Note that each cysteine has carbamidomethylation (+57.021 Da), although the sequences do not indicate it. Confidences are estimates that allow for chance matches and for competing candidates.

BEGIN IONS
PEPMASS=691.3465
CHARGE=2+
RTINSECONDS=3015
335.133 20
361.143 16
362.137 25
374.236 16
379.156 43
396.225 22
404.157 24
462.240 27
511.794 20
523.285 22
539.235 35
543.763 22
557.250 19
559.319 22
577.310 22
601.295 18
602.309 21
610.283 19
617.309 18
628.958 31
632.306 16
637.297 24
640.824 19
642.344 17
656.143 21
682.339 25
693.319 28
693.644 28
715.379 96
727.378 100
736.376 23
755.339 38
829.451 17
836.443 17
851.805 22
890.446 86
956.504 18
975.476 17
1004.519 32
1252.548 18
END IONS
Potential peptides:
- NTYIYPPAPSMK | 90%
Elemental formula: C64H96N14O18S | Calculated monoisotopic mass: 1380.6748 Da | Bond coverage: 4 of 11 | Neutral mass: 1380.678 Da
Fragment ions: 462.240: y4, 727.378: y7, 890.446: y8, 379.156: b3, 362.137: b3-17, 637.297: b5-18, 682.339: p-18^2

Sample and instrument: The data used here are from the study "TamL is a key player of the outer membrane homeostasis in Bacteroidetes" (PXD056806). The sample under study is from Flavobacterium johnsoniae. Digested with trypsin. What were the spectra measured on? timsTOF Pro.